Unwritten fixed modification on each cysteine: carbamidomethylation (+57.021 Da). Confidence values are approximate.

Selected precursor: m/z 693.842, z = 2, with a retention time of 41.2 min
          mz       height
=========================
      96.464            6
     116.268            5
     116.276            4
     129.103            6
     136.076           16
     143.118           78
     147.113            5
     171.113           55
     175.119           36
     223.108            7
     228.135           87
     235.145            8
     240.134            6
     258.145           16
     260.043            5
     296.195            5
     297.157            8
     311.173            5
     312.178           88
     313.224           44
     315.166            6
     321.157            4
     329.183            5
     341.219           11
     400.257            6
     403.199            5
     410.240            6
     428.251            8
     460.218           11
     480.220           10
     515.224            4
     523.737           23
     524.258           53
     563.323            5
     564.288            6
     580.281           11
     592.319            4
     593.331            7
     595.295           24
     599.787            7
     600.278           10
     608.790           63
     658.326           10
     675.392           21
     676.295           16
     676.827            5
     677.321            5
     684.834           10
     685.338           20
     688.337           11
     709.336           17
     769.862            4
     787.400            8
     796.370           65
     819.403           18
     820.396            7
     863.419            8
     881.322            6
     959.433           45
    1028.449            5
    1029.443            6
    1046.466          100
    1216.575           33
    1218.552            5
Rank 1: AVGLSYSNAPDHR
Match probability: 99%
Modifications: none
Elemental formula: C59H91N19O20
Theoretical neutral mass: 1385.6688 Da
Matched intensity: 80%
Taxon: Pristionchus pacificus
Neutral mass: 1385.669 Da
Stretches of unproven order: P10-D11
Marked peaks:
* 175.119 = y1
* 312.178 = y2
* 524.258 = y4
* 595.295 = y5
* 709.336 = y6
* 796.370 = y7
* 959.433 = y8
* 480.220 = y8^2
* 1046.466 = y9
* 523.737 = y9^2
* 580.281 = y10^2
* 1216.575 = y11
* 608.790 = y11^2
* 658.326 = y12^2
* 171.113 = b2
* 228.135 = b3
* 341.219 = b4
* 428.251 = b5
* 863.419 = b9
* 1028.449 = y9-H2O
* 1029.443 = y9-NH3
* 515.224 = y9-NH3^2
* 599.787 = y11-H2O^2
* 600.278 = y11-NH3^2
* 410.240 = b5-H2O
* 143.118 = a2
* 313.224 = a4
* 400.257 = a5
* 684.834 = prec-H2O^2
* 240.134 = internal GLS-H2O
* 258.145 = internal GLS
* 136.076 = Imm-Y

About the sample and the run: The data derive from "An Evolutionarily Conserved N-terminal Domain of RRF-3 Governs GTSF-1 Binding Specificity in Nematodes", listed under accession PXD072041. Organisms in this study: Caenorhabditis briggsae and Pristionchus pacificus. Gravid adult lysate immunoprecipitation; short SDS-PAGE run, in-gel trypsin digestion, StageTip desalting; nano-LC C18 94 min gradient on Q Exactive Plus, top 10 data-dependent acquisition, label-free quantification with MaxQuant. The digest was prepared with trypsin. Instrument: Q Exactive Plus, HCD.